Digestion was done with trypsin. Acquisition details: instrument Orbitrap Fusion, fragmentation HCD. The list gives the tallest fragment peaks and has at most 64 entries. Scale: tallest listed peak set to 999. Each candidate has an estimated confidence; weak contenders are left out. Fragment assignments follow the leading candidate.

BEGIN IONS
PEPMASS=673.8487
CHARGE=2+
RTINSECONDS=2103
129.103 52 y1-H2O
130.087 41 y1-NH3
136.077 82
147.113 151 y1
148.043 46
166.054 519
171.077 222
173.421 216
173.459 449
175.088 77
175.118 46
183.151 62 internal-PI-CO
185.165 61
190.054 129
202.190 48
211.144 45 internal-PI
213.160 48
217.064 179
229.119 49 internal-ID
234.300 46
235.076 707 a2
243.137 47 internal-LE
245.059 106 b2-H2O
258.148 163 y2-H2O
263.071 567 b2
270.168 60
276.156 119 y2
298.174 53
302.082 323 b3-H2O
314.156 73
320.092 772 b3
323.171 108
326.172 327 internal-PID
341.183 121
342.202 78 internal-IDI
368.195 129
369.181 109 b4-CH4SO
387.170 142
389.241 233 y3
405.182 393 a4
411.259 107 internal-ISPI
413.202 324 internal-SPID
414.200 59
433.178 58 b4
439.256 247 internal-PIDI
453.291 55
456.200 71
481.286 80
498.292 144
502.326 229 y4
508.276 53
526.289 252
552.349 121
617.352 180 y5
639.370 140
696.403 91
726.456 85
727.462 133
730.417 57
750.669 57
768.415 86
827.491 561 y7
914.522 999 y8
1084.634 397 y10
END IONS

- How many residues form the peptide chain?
  A total of 12 residues.

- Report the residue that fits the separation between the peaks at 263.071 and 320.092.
  A difference of 57.021 is observed; it matches glycine (G), residue mass 57.021.

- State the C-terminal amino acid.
  Lysine (K).

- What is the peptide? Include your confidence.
  N(+0.98)M(+15.99)GISPIDILEK
P(correct): 99%
Lower-ranked matches: none found